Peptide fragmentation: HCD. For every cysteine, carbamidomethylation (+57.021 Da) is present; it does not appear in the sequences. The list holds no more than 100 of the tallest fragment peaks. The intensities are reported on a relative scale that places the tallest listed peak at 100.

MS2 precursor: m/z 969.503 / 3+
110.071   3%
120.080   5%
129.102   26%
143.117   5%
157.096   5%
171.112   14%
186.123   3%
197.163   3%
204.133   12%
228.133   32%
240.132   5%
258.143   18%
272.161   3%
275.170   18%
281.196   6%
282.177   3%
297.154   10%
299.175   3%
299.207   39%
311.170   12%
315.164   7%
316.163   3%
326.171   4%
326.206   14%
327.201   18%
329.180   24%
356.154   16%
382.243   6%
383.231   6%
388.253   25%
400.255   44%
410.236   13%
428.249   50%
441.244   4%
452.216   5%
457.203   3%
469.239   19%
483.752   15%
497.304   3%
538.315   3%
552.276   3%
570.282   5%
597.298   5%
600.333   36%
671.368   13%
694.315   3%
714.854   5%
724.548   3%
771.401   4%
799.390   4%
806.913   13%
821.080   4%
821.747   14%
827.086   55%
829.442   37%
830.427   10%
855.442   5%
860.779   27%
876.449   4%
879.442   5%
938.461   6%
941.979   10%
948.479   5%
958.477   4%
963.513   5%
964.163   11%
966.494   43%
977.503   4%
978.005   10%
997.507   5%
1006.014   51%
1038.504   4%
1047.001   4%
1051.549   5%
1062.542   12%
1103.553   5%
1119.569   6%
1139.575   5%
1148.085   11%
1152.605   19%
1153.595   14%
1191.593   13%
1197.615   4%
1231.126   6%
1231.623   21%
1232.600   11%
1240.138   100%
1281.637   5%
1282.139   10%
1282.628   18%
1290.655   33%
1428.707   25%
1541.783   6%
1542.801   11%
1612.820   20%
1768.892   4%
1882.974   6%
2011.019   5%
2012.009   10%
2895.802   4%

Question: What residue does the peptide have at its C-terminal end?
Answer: Lysine, written K.

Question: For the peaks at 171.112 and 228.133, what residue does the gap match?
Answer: gap=57.021; residue=glycine (G); residue mass=57.021

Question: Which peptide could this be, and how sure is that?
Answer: GLGVTPSGNIGANGVAIFESVHGTAPDIAGK
Conf.: 99%

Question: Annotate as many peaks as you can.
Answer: y26^2 = 1240.138, y21^2 = 1006.014, b5 = 428.249, a5 = 400.255, y10 = 966.494, a4 = 299.207, y9 = 829.442, y6 = 600.333, y27^2 = 1290.655, b3 = 228.133, y1-H2O = 129.102, y4 = 388.253, y14 = 1428.707, y26-NH3^2 = 1231.623, y16 = 1612.820, int. PSGNI = 469.239, y12 = 1152.605, y3 = 275.170, b4 = 327.201, y3-NH3 = 258.143, int. PSGN = 356.154, y10^2 = 483.752, b2 = 171.112, b5-H2O = 410.236, y16^2 = 806.913, y25^2 = 1191.593, y7 = 671.368, y2 = 204.133, y22^2 = 1062.542, y24^2 = 1148.085, y27-NH3^2 = 1282.139, y19^2 = 941.979, y21 iso1 = 2012.009, y26-H2O^2 = 1231.126, y15 = 1541.783, y23^2 = 1119.569, y19 = 1882.974, y14^2 = 714.854, F immonium = 120.080, y13 = 1281.637, a2 = 143.117, int. GV = 157.096, y24-NH3^2 = 1139.575, y10-H2O = 948.479, precursor-H2O^3 = 963.513, b10-NH3 = 879.442, y21-NH3^2 = 997.507, y21 = 2011.019, y15^2 = 771.401, y20^2 = 977.503, y18 = 1768.892, y18-NH3^2 = 876.449, int. PDI = 326.171, H immonium = 110.071, y2-H2O = 186.123

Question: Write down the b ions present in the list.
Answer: b2, b3, b4 and b5.

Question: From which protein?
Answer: Isocitrate dehydrogenase [NAD] subunit alpha, mitochondrial (IDH3A, P50213), residues 269 to 299.

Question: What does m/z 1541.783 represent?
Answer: The m/z 1541.783 peak is y15, meaning the last 15 residues (IFESVHGTAPDIAGK), charge 1+.

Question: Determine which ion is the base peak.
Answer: Peak at m/z 1240.138, assigned y26^2: the last 26 residues (PSGNIGANGVAIFESVHGTAPDIAGK), charge 2+.